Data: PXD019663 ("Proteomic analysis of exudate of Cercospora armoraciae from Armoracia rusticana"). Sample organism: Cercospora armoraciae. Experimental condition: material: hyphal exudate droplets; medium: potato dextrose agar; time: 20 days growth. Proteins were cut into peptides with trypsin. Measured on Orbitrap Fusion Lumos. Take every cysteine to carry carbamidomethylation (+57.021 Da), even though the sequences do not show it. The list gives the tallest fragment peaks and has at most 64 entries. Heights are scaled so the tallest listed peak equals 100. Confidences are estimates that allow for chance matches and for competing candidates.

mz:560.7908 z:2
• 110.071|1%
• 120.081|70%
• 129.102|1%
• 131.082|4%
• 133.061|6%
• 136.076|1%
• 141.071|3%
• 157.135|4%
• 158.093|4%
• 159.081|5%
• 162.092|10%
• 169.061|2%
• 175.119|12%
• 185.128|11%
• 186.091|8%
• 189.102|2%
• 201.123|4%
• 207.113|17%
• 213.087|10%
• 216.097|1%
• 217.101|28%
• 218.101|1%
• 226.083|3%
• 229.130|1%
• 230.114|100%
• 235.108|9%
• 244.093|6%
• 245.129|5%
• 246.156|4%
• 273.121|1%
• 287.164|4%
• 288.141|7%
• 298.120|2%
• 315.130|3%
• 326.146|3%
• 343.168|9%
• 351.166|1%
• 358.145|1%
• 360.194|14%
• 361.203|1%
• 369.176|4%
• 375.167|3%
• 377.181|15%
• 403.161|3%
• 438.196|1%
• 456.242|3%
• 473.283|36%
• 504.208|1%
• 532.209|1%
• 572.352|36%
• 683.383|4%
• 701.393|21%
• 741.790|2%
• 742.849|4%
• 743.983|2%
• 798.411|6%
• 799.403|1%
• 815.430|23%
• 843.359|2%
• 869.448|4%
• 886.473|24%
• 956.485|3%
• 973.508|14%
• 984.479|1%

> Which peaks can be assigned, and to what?
175.119 (y1 +R), 246.156 (y2 +A), 473.283 (y4 +IN), 572.352 (y5 +V), 701.393 (y6 +E), 815.430 (y7 +N), 886.473 (y8 +A), 973.508 (y9 +S), 235.108 (b2 +FS), 158.093 (y1-NH3), 229.130 (y2-NH3), 683.383 (y6-H2O), 798.411 (y7-NH3), 869.448 (y8-NH3), 956.485 (y9-NH3), 403.161 (b4-NH3), 532.209 (b5-NH3), 207.113 (a2), 216.097 (int NE-CO), 226.083 (int NE-H2O), 244.093 (int NE), 273.121 (int SAN), 315.130 (int ANE), 456.242 (int NEVI), 120.081 (immonium F)

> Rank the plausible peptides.
FSANEVINAR, very strong, 99%

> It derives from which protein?
1,3-beta-glucanosyltransferase (CKM354_000148200, A0A9P3F8B1, Cercospora kikuchii), residues 160 to 169 (not unique: other genes encoding it, 1).

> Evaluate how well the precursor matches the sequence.
The mass error is -0.2 ppm, as the calculated m/z is 560.7909.